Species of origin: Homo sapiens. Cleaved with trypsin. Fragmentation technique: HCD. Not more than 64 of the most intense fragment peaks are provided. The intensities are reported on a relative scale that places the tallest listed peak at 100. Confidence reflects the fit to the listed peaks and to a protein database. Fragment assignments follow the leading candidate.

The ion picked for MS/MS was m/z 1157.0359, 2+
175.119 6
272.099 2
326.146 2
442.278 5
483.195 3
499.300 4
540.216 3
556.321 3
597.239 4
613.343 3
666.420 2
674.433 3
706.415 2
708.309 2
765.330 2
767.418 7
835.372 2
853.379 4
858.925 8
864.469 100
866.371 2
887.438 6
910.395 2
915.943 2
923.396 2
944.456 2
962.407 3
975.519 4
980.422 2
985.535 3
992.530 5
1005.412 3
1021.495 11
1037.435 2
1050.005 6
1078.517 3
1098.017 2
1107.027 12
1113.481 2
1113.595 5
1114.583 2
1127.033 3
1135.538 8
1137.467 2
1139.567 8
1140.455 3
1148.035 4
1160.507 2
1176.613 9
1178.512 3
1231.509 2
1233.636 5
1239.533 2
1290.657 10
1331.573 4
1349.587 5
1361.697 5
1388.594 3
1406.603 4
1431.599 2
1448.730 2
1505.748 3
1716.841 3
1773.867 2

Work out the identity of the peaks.
y1 at 175.119 | y4 at 442.278 | y5 at 499.300 | y6 at 556.321 | y7 at 613.343 | y9 at 767.418 | y10 at 864.469 | y11 at 992.530 | y13 at 1176.613 | y14 at 1233.636 | y15 at 1290.657 | y16 at 1361.697 | y17 at 1448.730 | y18 at 1505.748 | y21 at 1716.841 | y21(2+) at 858.925 | y22 at 1773.867 | y22(2+) at 887.438 | y23(2+) at 915.943 | y24(2+) at 944.456 | y26(2+) at 1021.495 | y27(2+) at 1050.005 | y28(2+) at 1078.517 | y29(2+) at 1107.027 | b4 at 272.099 | b7 at 483.195 | b8 at 540.216 | b9 at 597.239 | b17 at 1137.467 | y29-H2O(2+) at 1098.017 | b15-H2O at 1005.412 | b20-H2O at 1431.599 | prec-H2O(2+) at 1148.035 | internal PGGGG at 326.146

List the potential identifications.
[Carbamyl]-GGGGPGGGGPGGGSAGGPSQPPGGGGPGIR
Conf.: firm, 99%